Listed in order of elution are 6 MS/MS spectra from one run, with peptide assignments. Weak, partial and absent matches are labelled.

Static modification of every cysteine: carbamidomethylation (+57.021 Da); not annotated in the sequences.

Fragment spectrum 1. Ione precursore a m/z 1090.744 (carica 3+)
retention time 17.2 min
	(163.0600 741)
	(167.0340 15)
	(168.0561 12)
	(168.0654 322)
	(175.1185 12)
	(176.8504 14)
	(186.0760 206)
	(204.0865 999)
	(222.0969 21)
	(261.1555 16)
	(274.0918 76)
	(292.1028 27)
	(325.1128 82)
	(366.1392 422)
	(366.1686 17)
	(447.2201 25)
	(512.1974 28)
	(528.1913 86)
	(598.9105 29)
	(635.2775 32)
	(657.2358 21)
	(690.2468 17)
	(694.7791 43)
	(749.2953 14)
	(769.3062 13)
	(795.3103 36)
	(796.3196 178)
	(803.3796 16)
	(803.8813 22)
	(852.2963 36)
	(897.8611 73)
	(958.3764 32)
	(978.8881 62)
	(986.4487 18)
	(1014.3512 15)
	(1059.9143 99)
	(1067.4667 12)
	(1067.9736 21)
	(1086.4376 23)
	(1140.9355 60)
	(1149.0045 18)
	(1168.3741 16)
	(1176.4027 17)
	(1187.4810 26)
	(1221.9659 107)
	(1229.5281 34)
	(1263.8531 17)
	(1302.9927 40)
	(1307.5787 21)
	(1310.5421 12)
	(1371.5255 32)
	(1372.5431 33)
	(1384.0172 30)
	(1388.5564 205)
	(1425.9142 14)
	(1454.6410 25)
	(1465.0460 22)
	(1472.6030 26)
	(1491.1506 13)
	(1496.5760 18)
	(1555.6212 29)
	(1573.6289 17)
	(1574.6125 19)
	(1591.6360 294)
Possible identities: {"NSTGAYCGMGENK, glycosylated (about 1882 Da of glycan, composition uncertain)": 0.90}
Explained peaks:
168.0654: HexNAc-2H2O
186.0760: HexNAc-H2O
204.0865: HexNAc
261.1555: y2
274.0918: NeuAc-H2O
292.1028: NeuAc
366.1392: HexHexNAc
447.2201: y4
512.1974: HexHexNAcFuc
528.1913: Hex2HexNAc
598.9105: Y2+++
635.2775: y6
657.2358: HexHexNAcNeuAc
694.7791: Y0++
795.3103: y7
796.3196: Y1++
897.8611: Y2++
958.3764: y8
978.8881: Y3++
1059.9143: Y4++
1086.4376: y10
1140.9355: Y5++
1187.4810: y11
1388.5564: Y0
1591.6360: Y1

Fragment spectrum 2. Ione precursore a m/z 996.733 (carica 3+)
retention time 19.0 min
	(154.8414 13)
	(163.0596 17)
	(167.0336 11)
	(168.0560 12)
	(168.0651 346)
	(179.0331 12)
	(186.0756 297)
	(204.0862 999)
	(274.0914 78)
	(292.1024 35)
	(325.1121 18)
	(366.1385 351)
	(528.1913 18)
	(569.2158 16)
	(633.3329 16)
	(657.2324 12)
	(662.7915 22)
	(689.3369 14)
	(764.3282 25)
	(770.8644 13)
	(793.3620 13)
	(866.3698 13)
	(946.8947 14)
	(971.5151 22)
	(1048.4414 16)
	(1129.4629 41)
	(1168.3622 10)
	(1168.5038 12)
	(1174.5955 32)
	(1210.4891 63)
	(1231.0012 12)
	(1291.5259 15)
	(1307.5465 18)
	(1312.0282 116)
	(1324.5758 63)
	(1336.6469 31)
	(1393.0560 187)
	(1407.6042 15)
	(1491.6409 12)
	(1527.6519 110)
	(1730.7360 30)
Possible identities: no confident match

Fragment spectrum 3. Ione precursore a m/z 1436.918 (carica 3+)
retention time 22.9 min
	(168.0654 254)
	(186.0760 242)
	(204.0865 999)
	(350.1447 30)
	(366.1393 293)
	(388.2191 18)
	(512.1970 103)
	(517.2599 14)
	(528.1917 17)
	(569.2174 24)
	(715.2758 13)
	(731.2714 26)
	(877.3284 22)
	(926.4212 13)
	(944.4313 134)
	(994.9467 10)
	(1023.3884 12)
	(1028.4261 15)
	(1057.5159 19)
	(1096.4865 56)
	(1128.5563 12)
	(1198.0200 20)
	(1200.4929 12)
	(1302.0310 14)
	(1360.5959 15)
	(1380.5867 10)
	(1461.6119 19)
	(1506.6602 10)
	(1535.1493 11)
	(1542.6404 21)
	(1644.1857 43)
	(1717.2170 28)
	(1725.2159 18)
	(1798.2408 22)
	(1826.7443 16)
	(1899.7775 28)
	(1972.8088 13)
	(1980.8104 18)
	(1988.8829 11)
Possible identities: {"WNNTGCQALPSQDEGPSK carrying about 2320 Da of N-glycan of unsettled composition": 0.90}
Explained peaks:
168.0654: HexNAc-2H2O
186.0760: HexNAc-H2O
204.0865: HexNAc
366.1393: HexHexNAc
388.2191: y4
517.2599: y5
528.1917: Hex2HexNAc
926.4212: y9-H2O
944.4313: y9
994.9467: Y0++
1028.4261: b9-NH3
1057.5159: y10
1096.4865: Y1++
1128.5563: y11
1198.0200: Y2++
1988.8829: Y0

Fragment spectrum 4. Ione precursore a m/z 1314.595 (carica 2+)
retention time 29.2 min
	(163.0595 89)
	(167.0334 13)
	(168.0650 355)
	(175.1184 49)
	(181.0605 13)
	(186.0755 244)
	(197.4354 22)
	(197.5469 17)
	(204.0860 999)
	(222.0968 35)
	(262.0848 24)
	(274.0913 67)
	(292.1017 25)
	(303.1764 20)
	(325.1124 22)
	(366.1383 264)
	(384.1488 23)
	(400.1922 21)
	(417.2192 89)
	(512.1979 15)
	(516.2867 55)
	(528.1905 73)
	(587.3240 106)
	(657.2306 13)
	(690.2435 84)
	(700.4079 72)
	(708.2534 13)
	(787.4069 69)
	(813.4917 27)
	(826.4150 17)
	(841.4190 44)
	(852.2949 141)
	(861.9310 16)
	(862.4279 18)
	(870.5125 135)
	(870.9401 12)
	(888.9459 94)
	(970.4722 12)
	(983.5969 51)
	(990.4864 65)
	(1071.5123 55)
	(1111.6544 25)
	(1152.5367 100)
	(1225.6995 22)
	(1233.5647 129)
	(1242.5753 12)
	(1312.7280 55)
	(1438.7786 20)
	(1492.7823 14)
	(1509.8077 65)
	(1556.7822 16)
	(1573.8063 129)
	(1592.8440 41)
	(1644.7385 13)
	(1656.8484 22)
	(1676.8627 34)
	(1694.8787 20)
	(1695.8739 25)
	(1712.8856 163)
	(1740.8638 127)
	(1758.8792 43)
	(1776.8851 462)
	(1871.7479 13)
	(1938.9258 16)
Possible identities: {"NM(+15.99)SNQLGLLAVNQR with an N-glycan of about 1054 Da, composition not settled": 0.90}
Explained peaks:
168.0650: HexNAc-2H2O
175.1184: y1
186.0755: HexNAc-H2O
204.0860: HexNAc
262.0848: b2
303.1764: y2
366.1383: HexHexNAc
400.1922: y3-NH3
417.2192: y3
516.2867: y4
528.1905: Hex2HexNAc
587.3240: y5
700.4079: y6
787.4069: Y0++
813.4917: y7
870.5125: y8
888.9459: Y1++
970.4722: b9-NH3
983.5969: y9
990.4864: Y2++
1071.5123: Y3++
1111.6544: y10
1152.5367: Y4++
1225.6995: y11
1233.5647: Y5++
1312.7280: y12
1573.8063: Y0
1776.8851: Y1

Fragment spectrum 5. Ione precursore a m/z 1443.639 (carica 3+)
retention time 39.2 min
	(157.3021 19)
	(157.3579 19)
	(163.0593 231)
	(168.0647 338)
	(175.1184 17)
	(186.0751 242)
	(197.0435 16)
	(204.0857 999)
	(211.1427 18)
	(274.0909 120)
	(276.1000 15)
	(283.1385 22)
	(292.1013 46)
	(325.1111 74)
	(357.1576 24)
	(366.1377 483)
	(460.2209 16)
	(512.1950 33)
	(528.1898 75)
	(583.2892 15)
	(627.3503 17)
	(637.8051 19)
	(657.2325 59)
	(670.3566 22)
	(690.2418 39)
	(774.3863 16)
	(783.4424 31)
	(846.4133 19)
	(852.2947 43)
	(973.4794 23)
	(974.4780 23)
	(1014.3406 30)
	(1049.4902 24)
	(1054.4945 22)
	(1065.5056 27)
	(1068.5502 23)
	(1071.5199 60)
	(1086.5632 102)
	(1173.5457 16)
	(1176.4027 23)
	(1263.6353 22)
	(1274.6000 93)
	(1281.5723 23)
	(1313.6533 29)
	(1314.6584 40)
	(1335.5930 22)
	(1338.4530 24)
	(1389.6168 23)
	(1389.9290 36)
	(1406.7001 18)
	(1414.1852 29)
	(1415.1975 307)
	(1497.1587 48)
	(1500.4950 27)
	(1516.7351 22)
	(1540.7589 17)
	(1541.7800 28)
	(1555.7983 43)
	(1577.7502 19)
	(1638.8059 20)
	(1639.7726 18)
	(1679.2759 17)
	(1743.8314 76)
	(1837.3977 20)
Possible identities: {"MATPLLM(+15.99)QALPMGALPQGPMQNATK plus an N-glycan near 1703 Da; its composition is open": 0.90}
Explained peaks:
168.0647: HexNAc-2H2O
186.0751: HexNAc-H2O
204.0857: HexNAc
211.1427: int. PL
276.1000: int. M(+15.99)Q
283.1385: int. PQG
357.1576: int. PMQ
366.1377: HexHexNAc
460.2209: int. LM(+15.99)QA
528.1898: Hex2HexNAc
627.3503: b6
670.3566: int. PLLM(+15.99)QA
774.3863: b7
846.4133: y8
973.4794: b9
974.4780: y9
1054.4945: y10-NH3
1065.5056: Y3+++
1068.5502: b10-H2O
1071.5199: y10
1086.5632: b10
1173.5457: Y5+++
1313.6533: Y0++
1314.6584: b12
1415.1975: Y1++
1516.7351: Y2++
1540.7589: y15
1555.7983: b15

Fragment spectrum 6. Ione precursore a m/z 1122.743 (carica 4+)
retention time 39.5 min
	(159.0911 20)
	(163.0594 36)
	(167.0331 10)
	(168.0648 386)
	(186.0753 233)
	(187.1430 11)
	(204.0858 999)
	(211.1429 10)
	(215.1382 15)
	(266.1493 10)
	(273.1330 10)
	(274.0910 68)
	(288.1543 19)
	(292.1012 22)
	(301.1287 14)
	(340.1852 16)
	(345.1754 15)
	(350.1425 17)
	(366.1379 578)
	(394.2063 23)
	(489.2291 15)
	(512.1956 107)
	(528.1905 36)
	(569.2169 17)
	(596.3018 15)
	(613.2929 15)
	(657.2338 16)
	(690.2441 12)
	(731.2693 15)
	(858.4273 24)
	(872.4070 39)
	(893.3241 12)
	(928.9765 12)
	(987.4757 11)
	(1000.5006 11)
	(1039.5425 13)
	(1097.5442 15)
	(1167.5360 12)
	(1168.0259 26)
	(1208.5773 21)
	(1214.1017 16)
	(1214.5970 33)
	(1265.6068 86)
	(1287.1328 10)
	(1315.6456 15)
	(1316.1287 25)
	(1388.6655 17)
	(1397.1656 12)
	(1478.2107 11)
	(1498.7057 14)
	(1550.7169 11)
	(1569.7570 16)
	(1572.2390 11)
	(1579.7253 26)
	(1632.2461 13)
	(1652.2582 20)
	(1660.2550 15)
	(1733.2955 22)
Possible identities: no confident match

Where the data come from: Protein digestion was performed with trypsin. Spectra were acquired by HCD fragmentation.